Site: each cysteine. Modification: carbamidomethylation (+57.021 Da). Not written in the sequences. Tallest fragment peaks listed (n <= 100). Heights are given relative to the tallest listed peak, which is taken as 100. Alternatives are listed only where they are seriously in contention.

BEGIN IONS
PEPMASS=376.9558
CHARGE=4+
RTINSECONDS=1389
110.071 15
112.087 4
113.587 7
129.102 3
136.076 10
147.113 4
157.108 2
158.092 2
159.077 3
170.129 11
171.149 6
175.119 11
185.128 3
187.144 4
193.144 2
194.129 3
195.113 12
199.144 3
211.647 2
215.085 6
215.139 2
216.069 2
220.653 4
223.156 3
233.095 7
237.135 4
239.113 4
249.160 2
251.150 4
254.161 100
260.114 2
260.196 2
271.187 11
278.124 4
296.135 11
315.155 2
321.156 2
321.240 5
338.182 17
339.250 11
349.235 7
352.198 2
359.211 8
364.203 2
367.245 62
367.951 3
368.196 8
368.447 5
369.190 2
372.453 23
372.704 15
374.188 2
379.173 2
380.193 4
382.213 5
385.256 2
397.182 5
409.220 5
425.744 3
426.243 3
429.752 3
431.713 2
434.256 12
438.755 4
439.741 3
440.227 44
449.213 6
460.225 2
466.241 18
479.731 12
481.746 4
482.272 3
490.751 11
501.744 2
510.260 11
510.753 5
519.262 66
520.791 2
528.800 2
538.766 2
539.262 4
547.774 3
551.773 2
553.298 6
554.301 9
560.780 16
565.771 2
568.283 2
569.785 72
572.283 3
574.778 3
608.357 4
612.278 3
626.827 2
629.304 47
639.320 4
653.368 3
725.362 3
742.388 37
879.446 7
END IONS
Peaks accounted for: 175.119 = y1 +R, 338.182 = y2 +Y, 466.241 = y3 +Q, 629.304 = y4 +Y, 315.155 = y4²⁺, 742.388 = y5 +L, 879.446 = y6 +H, 440.227 = y6²⁺, 490.751 = y7²⁺ +T, 519.262 = y8²⁺ +G, 569.785 = y9²⁺ +T, 380.193 = y9³⁺, 254.161 = b2 +RP, 367.245 = b3 +I, 382.213 = b7²⁺, 438.755 = b8²⁺ +L, 157.108 = y1-H2O, 158.092 = y1-NH3, 321.156 = y2-NH3, 449.213 = y3-NH3, 612.278 = y4-NH3, 725.362 = y5-NH3, 431.713 = y6-NH3²⁺, 481.746 = y7-H2O²⁺, 510.260 = y8-H2O²⁺, 510.753 = y8-NH3²⁺, 560.780 = y9-H2O²⁺, 237.135 = b2-NH3, 349.235 = b3-H2O, 608.357 = b6-H2O, 429.752 = b8-H2O²⁺, 339.250 = a3, 372.453 = precursor-H2O⁴⁺, 159.077 = int(TG), 187.144 = int(IT-CO), 215.139 = int(IT), 223.156 = int(HL-CO), 239.113 = int(TH), 251.150 = int(HL), 278.124 = int(GTH-H2O), 296.135 = int(GTH), 352.198 = int(THL), 397.182 = int(TGTH), 409.220 = int(GTHL), 110.071 = imm. H, 112.087 = imm. R-NH3, 136.076 = imm. Y, 372.704 = precursor-H2O⁴⁺ M+1
Leading candidate: RPITGTHLYQYR
Estimated probability: 0.99
Formula: C68H105N21O18; Calculated monoisotopic mass: 1503.7946 Da; Error: -0.4 ppm; Share of listed intensity explained: 76%; Neutral mass: 1503.794 Da; Residues the ladder does not order: R1-P2

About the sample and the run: Conditions of this sample: run type: standard. Fragmentation was done with HCD. Origin: chemical peptide synthesis.